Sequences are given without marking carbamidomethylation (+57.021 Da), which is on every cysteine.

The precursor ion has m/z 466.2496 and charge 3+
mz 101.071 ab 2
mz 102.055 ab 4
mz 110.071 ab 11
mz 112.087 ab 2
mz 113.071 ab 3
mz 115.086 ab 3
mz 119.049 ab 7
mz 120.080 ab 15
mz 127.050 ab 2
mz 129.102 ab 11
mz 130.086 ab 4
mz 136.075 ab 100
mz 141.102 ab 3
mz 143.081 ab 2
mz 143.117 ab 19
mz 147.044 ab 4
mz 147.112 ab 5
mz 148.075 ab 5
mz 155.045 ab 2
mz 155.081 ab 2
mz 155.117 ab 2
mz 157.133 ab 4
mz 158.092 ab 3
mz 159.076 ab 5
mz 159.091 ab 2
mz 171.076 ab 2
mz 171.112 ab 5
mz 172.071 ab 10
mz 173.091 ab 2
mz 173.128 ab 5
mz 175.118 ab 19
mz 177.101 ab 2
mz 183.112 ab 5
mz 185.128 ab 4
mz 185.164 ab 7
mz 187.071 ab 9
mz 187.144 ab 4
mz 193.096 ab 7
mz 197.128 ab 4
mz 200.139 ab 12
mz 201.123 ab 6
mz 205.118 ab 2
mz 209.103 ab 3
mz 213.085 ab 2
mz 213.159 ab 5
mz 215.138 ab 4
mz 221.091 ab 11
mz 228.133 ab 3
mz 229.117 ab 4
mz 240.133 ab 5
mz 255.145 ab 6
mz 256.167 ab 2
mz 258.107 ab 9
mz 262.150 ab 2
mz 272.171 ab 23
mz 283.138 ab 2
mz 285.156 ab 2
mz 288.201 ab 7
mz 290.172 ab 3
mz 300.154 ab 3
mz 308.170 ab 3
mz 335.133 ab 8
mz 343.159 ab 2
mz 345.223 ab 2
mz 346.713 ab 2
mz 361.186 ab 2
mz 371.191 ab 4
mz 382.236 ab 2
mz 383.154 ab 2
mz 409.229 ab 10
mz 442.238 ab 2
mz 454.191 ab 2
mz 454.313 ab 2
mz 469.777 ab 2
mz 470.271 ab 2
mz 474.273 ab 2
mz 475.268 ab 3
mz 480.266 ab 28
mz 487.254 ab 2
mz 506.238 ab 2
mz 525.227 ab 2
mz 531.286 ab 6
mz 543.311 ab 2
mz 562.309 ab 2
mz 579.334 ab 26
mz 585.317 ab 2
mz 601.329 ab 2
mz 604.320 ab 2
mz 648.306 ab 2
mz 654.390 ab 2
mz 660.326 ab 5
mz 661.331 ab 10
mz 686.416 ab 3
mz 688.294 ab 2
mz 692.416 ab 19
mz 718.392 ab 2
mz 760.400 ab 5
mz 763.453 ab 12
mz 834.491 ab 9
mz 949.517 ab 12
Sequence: YGNIDAALVAHPR
Confidence: 99%
Close rivals: -
Mods: none
Calculated mass: 1395.7259 Da
Mass error: +0.8 ppm
Matched intensity: 70%
Source protein: NAD(P)-binding domain-containing protein (PHATRDRAFT_47152, B7G2N7)
Protein positions: 402-414
Species: Phaeodactylum tricornutum
Neutral mass: 1395.727 Da
Order taken from the database: Y1-G2
Ions assigned: 110.071 H immonium | 112.087 R-NH3 immonium | 115.086 internal-AA-CO | 136.075 Y immonium | 143.081 internal-AA | 143.117 internal-VA-CO | 157.133 internal-AL-CO | 158.092 y1-NH3 | 159.076 internal-DA-CO | 171.112 internal-VA | 172.071 internal-GN | 175.118 y1 | 185.128 internal-AL | 185.164 internal-LV-CO | 187.071 internal-DA | 193.096 a2 | 200.139 internal-NI-CO | 201.123 internal-ID-CO | 205.118 y3^2+ | 209.103 internal-AH | 213.159 internal-LV | 221.091 b2 | 228.133 internal-NI | 229.117 internal-ID | 255.145 y2-NH3 | 256.167 internal-AAL | 258.107 internal-DAA | 272.171 y2 | 285.156 internal-GNI | 290.172 y5^2+ | 300.154 internal-IDA | 308.170 internal-VAH | 335.133 b3 | 343.159 internal-NID | 346.713 y6^2+ | 371.191 internal-IDAA | 409.229 y3 | 480.266 y4 | 562.309 y5-NH3 | 579.334 y5 | 688.294 b7-NH3 | 692.416 y6 | 763.453 y7 | 834.491 y8 | 949.517 y9

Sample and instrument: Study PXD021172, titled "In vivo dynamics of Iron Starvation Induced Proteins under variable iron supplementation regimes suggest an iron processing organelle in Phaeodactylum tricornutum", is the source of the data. The sample was sourced from Phaeodactylum tricornutum. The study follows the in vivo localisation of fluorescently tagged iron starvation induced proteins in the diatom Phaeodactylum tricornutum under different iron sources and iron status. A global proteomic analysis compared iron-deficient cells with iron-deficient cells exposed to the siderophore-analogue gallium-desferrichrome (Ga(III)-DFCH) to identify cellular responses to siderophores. Conditions of this sample: material: cells. Digest: trypsin. MS instrument: Q Exactive Plus.